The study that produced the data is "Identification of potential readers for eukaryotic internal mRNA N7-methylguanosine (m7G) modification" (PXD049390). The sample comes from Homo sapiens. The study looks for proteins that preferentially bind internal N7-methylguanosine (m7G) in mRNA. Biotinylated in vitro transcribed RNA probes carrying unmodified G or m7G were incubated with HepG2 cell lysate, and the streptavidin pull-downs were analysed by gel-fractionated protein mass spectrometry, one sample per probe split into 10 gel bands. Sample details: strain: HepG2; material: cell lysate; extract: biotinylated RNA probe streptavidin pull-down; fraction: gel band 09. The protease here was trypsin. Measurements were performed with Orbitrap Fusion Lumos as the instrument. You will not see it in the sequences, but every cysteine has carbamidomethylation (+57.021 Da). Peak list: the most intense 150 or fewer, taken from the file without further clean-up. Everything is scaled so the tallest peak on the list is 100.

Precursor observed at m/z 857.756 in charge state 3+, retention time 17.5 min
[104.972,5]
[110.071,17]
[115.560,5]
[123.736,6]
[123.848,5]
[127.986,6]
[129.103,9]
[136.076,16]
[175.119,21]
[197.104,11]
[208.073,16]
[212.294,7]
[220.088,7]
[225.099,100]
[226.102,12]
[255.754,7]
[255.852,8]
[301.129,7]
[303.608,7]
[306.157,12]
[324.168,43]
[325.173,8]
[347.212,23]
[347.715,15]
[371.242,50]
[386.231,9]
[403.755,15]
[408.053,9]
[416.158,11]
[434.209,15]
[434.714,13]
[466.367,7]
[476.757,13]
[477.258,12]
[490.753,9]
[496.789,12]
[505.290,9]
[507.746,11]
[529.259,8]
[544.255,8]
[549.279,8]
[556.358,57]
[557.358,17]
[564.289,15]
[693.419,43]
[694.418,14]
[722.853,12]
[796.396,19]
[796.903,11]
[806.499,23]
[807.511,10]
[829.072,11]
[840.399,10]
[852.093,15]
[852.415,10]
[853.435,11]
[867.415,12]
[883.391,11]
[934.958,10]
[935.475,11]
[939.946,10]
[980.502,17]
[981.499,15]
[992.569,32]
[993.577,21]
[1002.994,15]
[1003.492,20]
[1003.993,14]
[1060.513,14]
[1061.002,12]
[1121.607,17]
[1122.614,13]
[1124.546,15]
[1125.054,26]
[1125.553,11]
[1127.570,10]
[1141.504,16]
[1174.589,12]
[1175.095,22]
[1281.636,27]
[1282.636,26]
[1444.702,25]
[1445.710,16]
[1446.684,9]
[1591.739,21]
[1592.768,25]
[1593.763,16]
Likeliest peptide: SHVKDHYIFYCEGELHGKPVR (very high)
Calculated mass: 2570.2489 Da
Share of listed intensity explained: 73%
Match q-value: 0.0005
Protein: Lipocalin-1 (LCN1, P31025)
Organism: Homo sapiens
Fragment matches: 225.10 -> b2, 556.36 -> y5, 371.24 -> y3, 324.17 -> b3, 693.42 -> y6, 992.57 -> y9, 1281.64 -> y11, 1125.05 -> y18++ isotope, 1282.64 -> y11 isotope, 1444.70 -> y12, 806.50 -> y7, 347.21 -> y6++, 993.58 -> y9 isotope, 175.12 -> y1, 1003.49 -> y16++ isotope, 796.40 -> y13++, 110.07 -> imm(H), 980.50 -> b8, 1121.61 -> y10, 557.36 -> y5 isotope, 1445.71 -> y12 isotope, 136.08 -> imm(Y), 347.72 -> y6++ isotope, 1124.55 -> y18++, 852.09 -> precursor-NH3+++, 1002.99 -> y16++, 403.76 -> y7++, 564.29 -> b9++, 434.21 -> b7++, 981.50 -> b8 isotope, 694.42 -> y6 isotope, 1060.51 -> y17++, 1003.99 -> y16++ 2nd isotope, 1122.61 -> y10 isotope, 434.71 -> b7++ isotope, 306.16 -> b3-H2O, 867.42 -> b7, 496.79 -> y9++, 226.10 -> b2 isotope, 722.85 -> y12++, 796.90 -> y13++ isotope, 416.16 -> internal DHY, 883.39 -> b14++, 1125.55 -> y18++ 2nd isotope, 197.10 -> a2, 1127.57 -> b9, 939.95 -> b15++, 490.75 -> b8++, 544.26 -> internal KDHY, 325.17 -> b3 isotope, 549.28 -> b5-H2O, 301.13 -> internal HY